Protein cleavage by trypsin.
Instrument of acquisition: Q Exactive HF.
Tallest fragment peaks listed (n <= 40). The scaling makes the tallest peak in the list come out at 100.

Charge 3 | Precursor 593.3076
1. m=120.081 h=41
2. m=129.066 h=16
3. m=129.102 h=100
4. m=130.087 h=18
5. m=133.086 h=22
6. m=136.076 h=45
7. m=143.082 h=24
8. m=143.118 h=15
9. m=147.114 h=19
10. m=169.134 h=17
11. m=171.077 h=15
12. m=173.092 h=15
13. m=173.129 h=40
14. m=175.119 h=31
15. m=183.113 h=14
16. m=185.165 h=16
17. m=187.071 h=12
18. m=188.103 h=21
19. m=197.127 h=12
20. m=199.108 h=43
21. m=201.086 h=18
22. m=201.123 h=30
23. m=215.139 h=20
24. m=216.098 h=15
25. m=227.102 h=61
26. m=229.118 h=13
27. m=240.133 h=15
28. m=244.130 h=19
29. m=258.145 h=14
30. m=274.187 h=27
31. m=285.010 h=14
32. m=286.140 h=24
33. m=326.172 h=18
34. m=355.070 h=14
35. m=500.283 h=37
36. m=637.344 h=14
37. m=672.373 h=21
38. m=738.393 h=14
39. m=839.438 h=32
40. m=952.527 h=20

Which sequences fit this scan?
NTPEVGEVITTHPEVR - 99%

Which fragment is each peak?
mz,ion
175.12,y1
274.19,y2
500.28,y4
637.34,y5
738.39,y6
839.44,y7
952.53,y8
216.10,b2
188.10,a2
286.14,internal EVG
326.17,internal PEV

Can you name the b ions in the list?
b2.